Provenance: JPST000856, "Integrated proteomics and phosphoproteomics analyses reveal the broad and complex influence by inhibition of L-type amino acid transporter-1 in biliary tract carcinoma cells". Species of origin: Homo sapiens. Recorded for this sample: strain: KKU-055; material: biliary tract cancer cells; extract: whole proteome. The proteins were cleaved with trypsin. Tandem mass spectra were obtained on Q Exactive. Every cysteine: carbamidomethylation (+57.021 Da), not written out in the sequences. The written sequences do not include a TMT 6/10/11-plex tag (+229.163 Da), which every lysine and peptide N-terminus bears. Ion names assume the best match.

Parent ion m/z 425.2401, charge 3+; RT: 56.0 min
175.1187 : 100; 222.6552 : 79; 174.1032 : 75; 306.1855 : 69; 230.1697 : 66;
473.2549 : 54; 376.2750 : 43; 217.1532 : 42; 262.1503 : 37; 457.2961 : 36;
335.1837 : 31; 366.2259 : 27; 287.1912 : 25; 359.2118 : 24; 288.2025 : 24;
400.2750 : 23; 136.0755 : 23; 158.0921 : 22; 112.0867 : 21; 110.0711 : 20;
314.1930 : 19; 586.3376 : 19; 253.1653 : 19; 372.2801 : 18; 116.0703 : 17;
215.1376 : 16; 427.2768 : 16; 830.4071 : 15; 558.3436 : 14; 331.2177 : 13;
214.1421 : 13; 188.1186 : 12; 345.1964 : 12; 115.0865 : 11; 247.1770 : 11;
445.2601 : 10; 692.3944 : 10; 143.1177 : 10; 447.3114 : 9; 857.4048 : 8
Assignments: 112.0867 is Imm-R-NH3 | 158.0921 is y1-NH3 | 175.1187 is y1 | 214.1421 is y3-NH3++ | 222.6552 is y3++ | 230.1697 is tag ion | 287.1912 is b1 | 314.1930 is y2-NH3 | 331.2177 is y2 | 372.2801 is a2 | 400.2750 is b2 | 427.2768 is y3-NH3 | 457.2961 is b3 | 558.3436 is a4 | 586.3376 is b4 | 830.4071 is b6 | 857.4048 is y7-NH3
What it could be:
1. GLGEEDIRR: 99%
PTMs: only the fixed ones
Monoisotopic mass: 1272.6989 Da
Explained intensity: 46%
Backbone bonds with an ion: 7 of 8
Order not shown by the fragments: E5-D6